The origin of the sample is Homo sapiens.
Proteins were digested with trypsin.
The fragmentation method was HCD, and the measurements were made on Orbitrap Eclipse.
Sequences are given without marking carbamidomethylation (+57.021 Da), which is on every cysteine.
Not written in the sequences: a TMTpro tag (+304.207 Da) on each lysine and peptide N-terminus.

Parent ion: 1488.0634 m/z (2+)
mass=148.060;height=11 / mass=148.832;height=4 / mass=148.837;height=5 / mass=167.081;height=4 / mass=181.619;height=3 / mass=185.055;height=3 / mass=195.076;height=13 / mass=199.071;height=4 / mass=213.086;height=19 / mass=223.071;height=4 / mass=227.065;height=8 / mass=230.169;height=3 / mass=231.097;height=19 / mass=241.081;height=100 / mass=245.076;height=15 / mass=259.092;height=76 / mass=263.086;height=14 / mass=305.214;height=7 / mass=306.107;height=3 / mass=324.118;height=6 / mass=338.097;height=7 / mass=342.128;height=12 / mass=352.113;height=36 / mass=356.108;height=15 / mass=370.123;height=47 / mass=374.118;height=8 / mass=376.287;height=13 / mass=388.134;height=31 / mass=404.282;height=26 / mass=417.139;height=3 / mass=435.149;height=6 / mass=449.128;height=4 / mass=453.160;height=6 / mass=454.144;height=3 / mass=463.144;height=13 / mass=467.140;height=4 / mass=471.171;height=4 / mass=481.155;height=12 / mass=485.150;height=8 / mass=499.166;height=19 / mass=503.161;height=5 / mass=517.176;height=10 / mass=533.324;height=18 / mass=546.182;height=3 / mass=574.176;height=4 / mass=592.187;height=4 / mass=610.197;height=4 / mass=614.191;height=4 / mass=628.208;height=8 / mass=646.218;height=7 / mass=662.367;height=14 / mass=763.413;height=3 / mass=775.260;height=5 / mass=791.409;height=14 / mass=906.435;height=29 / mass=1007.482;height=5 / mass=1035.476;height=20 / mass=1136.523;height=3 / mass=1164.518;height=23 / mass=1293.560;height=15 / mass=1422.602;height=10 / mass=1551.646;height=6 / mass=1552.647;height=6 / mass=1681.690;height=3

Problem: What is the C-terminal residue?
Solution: That is glutamate (E).

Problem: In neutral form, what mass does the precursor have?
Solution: M = (m/z − 1.00728) × 2 = 2974.112 Da.

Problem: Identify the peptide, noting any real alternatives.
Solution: VEEEDEEEEEEEEEEEEEEDE
Estimated probability: 99%
Lower-ranked matches: none

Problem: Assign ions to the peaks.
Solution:
EEE-H2O internal 370.123
EEE internal 388.134
b5 906.435
b1 404.282
b7 1164.518
b6 1035.476
b2 533.324
b8 1293.560
y2-H2O 245.076
y2 263.086
b4 791.409
b3 662.367
a1 376.287
y1 148.060
EEEE internal 517.176
b9 1422.602
y3-H2O 374.118
intact tag 305.214
b10 iso1 1552.647
b10 1551.646
a6 1007.482
y4-H2O 503.161
a7 1136.523
a4 763.413

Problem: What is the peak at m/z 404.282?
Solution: You are looking at b1 at m/z 404.282, which corresponds to the first residue (V), charge 1+.

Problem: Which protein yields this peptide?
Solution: High mobility group protein B3 (HMGB3, O15347), residues 180 to 200.